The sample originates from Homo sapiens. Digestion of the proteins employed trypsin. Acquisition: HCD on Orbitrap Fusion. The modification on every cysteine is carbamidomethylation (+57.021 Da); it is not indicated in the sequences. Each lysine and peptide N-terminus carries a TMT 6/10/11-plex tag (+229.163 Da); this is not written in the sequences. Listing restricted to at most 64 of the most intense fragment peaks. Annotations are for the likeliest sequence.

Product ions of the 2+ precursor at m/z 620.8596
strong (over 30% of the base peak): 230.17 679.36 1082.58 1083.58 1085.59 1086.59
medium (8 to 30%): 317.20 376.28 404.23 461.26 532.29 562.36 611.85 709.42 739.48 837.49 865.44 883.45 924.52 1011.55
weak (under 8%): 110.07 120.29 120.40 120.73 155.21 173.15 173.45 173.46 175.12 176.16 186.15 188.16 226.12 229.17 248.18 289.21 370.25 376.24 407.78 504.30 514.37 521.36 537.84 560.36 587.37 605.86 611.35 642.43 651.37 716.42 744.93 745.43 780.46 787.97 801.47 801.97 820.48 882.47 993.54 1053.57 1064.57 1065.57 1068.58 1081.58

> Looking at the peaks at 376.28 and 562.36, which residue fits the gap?
A gap of 186.08 fits tryptophan (W), residue mass 186.08.

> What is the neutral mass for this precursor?
1239.705 Da. Working: subtract the proton mass 1.00728 from the m/z, then multiply by 2.

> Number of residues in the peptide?
7 amino acid residues.

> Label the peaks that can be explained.
mz,ion
230.17,cleaved tag
679.36,b5
376.28,y1
562.36,y2
532.29,b4
924.52,y6
709.42,y3
865.44,b6
317.20,b1
611.85,precursor-H2O++
837.49,y5
461.26,b3
404.23,b2
651.37,a5
780.46,y4
504.30,a4
289.21,a1
376.24,a2

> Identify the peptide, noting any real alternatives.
{"SSGAFWK": "99%"}

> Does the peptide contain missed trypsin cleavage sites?
No.

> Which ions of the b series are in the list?
b1, b2, b3, b4, b5 and b6.